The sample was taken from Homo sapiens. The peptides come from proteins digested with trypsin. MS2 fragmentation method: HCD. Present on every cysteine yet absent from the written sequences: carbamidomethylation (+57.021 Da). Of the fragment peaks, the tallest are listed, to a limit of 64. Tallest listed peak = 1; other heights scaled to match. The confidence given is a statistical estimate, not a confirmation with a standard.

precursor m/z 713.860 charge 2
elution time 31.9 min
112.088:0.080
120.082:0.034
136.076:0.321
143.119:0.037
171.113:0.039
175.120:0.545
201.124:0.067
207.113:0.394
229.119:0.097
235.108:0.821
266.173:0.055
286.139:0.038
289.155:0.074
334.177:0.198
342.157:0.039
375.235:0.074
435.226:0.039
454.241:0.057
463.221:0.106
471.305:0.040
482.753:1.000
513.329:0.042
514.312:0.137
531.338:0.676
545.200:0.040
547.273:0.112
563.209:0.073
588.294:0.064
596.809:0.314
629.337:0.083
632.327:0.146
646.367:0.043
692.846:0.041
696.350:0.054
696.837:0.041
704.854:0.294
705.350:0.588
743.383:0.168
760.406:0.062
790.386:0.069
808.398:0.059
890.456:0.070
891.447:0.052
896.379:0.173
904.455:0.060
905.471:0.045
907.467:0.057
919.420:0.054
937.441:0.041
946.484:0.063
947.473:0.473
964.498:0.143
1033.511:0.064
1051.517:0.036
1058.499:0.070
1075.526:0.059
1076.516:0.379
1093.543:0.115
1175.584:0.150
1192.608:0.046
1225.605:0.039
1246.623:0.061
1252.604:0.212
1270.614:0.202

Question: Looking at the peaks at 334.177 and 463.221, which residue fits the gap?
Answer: Observed difference: 129.044. Matching residue: glutamate (E). Residue mass: 129.043.

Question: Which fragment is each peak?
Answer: y1 +R (175.120), y4 +SLR (531.338), y5 +D (646.367), y6 +N (760.406), y7 +F (907.467), y7^2 (454.241), y8 +G (964.498), y8^2 (482.753), y9 +E (1093.543), y9^2 (547.273), y10 +V (1192.608), y10^2 (596.809), y11^2 +A (632.327), b2 +YA (235.108), b3 +V (334.177), b4 +E (463.221), b8 (896.379), b11 +SLR (1252.604), y4-H2O (513.329), y4-NH3 (514.312), y5-NH3 (629.337), y6-NH3 (743.383), y7-NH3 (890.456), y8-H2O (946.484), y8-NH3 (947.473), y9-H2O (1075.526), y9-NH3 (1076.516), y10-NH3 (1175.584), y10-NH3^2 (588.294), y11-NH3 (1246.623), a2 (207.113), a4 (435.226), precursor-H2O^2 (704.854), precursor-NH3^2 (705.350), int(AV-CO) (143.119), int(AV) (171.113), int(SL) (201.124), int(VE) (229.119), int(VEG) (286.139), Imm-R-NH3 (112.088), Imm-F (120.082), Imm-Y (136.076)

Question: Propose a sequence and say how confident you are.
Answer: {"YAVEGFNDSLRR": "99%"}

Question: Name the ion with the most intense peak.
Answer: What appears at m/z 482.753 is y8^2, namely the last 8 residues (GFNDSLRR), charge 2+.